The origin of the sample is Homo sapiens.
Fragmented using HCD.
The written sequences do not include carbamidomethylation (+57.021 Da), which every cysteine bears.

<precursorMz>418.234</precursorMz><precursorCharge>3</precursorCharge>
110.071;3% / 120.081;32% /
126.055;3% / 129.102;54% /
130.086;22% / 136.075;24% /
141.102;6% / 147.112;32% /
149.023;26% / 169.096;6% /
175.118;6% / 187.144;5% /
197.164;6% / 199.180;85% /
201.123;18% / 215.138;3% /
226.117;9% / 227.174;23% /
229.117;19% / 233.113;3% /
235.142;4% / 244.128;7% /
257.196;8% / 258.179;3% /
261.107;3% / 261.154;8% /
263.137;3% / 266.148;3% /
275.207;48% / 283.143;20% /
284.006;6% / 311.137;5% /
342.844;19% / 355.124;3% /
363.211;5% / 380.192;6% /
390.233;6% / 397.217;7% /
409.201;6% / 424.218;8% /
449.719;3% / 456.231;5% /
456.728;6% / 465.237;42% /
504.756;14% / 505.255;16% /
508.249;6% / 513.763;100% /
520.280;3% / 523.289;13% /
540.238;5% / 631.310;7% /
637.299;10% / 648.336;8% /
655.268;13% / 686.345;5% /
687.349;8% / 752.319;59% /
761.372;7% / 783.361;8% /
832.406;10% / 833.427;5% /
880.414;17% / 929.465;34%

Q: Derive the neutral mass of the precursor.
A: Result 1251.680 Da; calc: (m/z − 1.00728) × 3.

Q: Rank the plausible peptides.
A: ILPPANQEDKK
Confidence: 0.99

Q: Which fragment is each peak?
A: y1-18 129.102 | y1-17 130.086 | internal PA-28 141.102 | y1 147.112 | internal PA 169.096 | a2 199.180 | b2 227.174 | internal DK 244.128 | y2-18 257.196 | y2-17 258.179 | internal PPA 266.148 | y2 275.207 | y9^3 342.844 | internal PPAN 380.192 | y3 390.233 | y8-18^2 456.231 | y8-17^2 456.728 | y8^2 465.237 | y9-18^2 504.756 | y9-18^2 13C 505.255 | internal PPANQ 508.249 | y9^2 513.763 | internal PANQE 540.238 | internal PANQED 655.268 | y6 761.372 | y7 832.406 | y8 929.465